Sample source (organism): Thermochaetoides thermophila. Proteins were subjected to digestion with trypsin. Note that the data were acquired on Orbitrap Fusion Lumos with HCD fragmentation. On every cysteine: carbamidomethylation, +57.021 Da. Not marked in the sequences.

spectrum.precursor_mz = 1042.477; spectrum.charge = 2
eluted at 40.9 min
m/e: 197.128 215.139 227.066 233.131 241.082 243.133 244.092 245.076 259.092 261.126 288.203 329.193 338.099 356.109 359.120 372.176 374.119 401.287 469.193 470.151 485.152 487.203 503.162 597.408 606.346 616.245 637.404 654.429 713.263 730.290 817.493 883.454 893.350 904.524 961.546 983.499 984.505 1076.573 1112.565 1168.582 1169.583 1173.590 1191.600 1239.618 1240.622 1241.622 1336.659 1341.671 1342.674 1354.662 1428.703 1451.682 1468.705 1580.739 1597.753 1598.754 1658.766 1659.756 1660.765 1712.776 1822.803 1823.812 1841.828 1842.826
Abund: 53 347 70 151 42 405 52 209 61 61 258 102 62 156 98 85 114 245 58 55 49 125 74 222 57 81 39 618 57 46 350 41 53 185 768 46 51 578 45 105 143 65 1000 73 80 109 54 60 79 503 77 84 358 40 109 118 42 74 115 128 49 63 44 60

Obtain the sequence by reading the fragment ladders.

Precursor (2+) at m/z 1042.477: neutral mass 2082.939 Da.

We read the y series from the C-terminus, starting from water plus a proton (19.018):
y2 288.203: +269.185 = a gap (could be L/I + R, in either order)
y3 401.287: +113.084 = L/I
y5 597.408: +196.121 = a gap (could be P + V, in either order)
y6 654.429: +57.021 = G
y7 817.493: +163.064 = Y
y8 904.524: +87.031 = S
y9 961.546: +57.022 = G
y10 1076.573: +115.027 = D
y11 1191.600: +115.027 = D
y12 1354.662: +163.062 = Y
y13 1468.705: +114.043 = N
y14 1597.753: +129.048 = E
y15 1712.776: +115.023 = D
y16 1841.828: +129.052 = E
Step from the last y ion to MH+: 242.12 = a gap (could be E + L/I, or K + N, or N + Q, in either order)

Here is the b series, read from the N-terminus and starting from a proton (1.007):
b2 243.133: +242.126 = a gap (could be E + L/I, or K + N, in either order)
b3 372.176: +129.043 = E
b4 487.203: +115.027 = D
b5 616.245: +129.042 = E
b6 730.290: +114.045 = N
b7 893.350: +163.060 = Y

Putting the steps together: [gap 242.126]EDENYDDGSYG[gap 196.121]L[gap 269.185]. This is not a full sequence. I and L are not distinguished.

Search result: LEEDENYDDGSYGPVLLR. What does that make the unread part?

- LE: calculated 242.127, observed 242.126
- PV: calculated 196.121, observed 196.121
- LR: calculated 269.185, observed 269.185
Calculated mass 2082.938 Da; observed 2082.939 Da.

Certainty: 99%
Annotation: int. PV = 197.128; a2 = 215.139; int. ED-H2O = 227.066; int. EE-H2O = 241.082; b2 = 243.133; int. EN = 244.092; int. ED = 245.076; int. EE = 259.092; y2 = 288.203; int. EED-H2O = 356.109; int. DEN = 359.120; b3 = 372.176; int. EED = 374.119; y3 = 401.287; b4-H2O = 469.193; b4 = 487.203; int. EEDE = 503.162; y5 = 597.408; b5 = 616.245; y6-NH3 = 637.404; y6 = 654.429; b6-NH3 = 713.263; b6 = 730.290; y7 = 817.493; b7 = 893.350; y8 = 904.524; y9 = 961.546; y10 = 1076.573; y11-H2O = 1173.590; y11 = 1191.600; y12-H2O = 1336.659; y12 = 1354.662; y13-NH3 = 1451.682; y13 = 1468.705; y14 = 1597.753; y14 iso1 = 1598.754; y15 = 1712.776; y16-H2O = 1823.812; y16 = 1841.828; y16 iso1 = 1842.826